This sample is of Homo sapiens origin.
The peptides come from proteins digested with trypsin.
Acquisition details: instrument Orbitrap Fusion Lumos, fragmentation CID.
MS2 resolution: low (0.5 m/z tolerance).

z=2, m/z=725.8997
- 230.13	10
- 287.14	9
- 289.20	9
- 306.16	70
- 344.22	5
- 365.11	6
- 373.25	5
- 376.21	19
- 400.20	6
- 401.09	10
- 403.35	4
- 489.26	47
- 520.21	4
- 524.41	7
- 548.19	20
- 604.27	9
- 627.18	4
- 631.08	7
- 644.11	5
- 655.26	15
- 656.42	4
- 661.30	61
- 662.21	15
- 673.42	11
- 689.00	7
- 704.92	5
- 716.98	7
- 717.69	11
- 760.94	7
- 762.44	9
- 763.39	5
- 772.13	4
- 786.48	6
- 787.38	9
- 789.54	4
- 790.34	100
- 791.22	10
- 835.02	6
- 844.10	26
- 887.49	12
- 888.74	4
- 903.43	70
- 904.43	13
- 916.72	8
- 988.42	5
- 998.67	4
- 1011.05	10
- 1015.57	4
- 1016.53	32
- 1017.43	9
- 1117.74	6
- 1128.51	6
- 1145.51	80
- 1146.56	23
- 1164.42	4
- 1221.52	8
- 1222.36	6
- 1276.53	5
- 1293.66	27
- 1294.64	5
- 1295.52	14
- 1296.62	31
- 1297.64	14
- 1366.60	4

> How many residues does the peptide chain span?
It has 10 residues.

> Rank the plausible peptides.
(+229.16)-GNFLELLEMR, probability 99%

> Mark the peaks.
287.14 = b1, 306.16 = y2, 373.25 = a2, 401.09 = b2, 520.21 = a3, 548.19 = y4 or b3, 661.30 = y5 or b4, 716.98 = prec-H2O(2+), 790.34 = y6, 791.22 = y6+i, 903.43 = y7, 904.43 = y7+i, 1016.53 = b7, 1017.43 = b7+i, 1128.51 = b8-NH3, 1145.51 = b8, 1164.42 = y9, 1276.53 = b9